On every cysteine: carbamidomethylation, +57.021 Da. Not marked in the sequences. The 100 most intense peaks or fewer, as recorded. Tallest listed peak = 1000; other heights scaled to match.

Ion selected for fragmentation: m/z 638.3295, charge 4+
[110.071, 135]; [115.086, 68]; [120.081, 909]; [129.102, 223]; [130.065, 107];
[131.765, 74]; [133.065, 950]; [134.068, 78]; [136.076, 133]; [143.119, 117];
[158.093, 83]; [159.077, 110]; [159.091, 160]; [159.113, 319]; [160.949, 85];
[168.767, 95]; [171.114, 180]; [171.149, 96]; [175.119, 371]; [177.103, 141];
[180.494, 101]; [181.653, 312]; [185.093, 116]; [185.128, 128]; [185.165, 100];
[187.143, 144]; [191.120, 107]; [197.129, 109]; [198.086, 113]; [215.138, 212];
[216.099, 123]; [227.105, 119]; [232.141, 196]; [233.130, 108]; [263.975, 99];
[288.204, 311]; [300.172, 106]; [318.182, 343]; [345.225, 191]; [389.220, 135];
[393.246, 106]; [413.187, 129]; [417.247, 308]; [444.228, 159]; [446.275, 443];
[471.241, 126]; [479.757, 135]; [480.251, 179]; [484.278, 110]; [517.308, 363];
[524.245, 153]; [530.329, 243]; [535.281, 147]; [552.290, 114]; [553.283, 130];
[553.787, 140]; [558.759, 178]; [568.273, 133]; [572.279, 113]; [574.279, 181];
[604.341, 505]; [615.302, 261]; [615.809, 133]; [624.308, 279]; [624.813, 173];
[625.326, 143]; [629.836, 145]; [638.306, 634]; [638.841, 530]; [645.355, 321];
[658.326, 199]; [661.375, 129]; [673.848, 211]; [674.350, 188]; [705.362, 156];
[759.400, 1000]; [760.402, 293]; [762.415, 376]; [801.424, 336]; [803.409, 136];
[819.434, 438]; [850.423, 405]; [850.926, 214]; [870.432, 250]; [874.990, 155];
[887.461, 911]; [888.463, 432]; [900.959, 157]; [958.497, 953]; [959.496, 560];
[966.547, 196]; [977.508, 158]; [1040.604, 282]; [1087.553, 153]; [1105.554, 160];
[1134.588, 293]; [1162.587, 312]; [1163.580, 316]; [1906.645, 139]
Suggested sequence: EEKHPTPEWIVVGAGTGGTSATIGR
Certainty: 0.99
Not ruled out: none
PTMs: none | Chemical formula: C111H176N32O37 | Calculated monoisotopic mass: 2549.2874 Da | Protein: L-cysteine desulfhydrase Cds1 (cds1, O69652) | Protein positions: 189-213 | Observed mass: 2549.289 Da | Order not shown by the fragments: E1-H4, P5-I10, G13-A14, G15-T16, G18-T19
Peak identities: y1 175.119, y2 232.141, y3 345.225, y4 446.275, y5 517.308, y6 604.341, y8 762.415, y9 819.434, y11 977.508, y13 1105.554, y13++ 553.283, b4 524.245, b10++ 624.308, b11++ 673.848, y1-NH3 158.093, y9-H2O 801.424, y11-H2O++ 480.251, y13-H2O 1087.553, b3-H2O++ 185.093, b9-H2O++ 558.759, b10-H2O++ 615.302, int GTG-H2O 198.086, int GTG 216.099, H immonium 110.071, W immonium 159.091, y13++ M+1 553.787, b10-H2O++ M+1 615.809, b10++ M+1 624.813, b11++ M+1 674.350
Likely co-fragmented peptide: LGFAQNDIELR [z=2] - b2 171.114, y2 288.204, b3 318.182, b4 389.220, y3 417.247, y4 530.329, y5 645.355, y6 759.400, y7 887.461, y8 958.497, y10 1162.587

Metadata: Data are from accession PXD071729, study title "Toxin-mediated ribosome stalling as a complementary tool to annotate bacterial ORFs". The biological source of the sample is Mycobacterium tuberculosis H37Rv. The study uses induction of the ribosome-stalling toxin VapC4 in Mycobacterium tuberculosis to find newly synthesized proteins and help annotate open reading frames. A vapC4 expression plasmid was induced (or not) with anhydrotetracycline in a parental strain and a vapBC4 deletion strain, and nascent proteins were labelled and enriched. For digestion, trypsin was used. The experiment used Orbitrap Eclipse as its mass spectrometer.